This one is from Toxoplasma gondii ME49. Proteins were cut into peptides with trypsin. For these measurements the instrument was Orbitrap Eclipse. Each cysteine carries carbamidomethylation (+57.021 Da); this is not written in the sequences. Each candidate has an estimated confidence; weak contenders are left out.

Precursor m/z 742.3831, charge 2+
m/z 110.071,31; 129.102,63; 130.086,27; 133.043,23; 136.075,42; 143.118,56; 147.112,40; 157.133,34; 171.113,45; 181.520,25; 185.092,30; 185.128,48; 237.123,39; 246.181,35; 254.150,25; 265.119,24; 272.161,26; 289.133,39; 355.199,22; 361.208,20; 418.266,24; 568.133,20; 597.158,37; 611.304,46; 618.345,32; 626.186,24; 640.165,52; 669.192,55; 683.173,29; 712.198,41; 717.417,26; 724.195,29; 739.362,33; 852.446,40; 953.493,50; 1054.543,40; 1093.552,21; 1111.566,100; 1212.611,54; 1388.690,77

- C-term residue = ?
  Lysine [K].

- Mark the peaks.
  147.112: y1+ +K | 246.181: y2+ +V | 361.208: y3+ +D | 611.304: y5+ +SY | 739.362: y6+ +Q | 852.446: y7+ +L | 953.493: y8+ +T | 1054.543: y9+ +T | 1111.566: y10+ +G | 1212.611: y11+ +T | 171.113: b2+ +GL | 272.161: b3+ +T | 129.102: y1-H2O+ | 130.086: y1-NH3+ | 1093.552: y10-H2O+ | 254.150: b3-H2O+ | 355.199: b4-H2O+ | 143.118: a2+ | 136.075: immonium Y

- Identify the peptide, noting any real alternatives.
  GLTTGTTLQSYDVK (very strong)

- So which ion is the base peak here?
  The ion observed at m/z 1111.566 is y10+. It represents the last 10 residues (GTTLQSYDVK), charge 1+.

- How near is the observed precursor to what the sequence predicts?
  Theory gives m/z 742.3856; the error is then -3.3 ppm.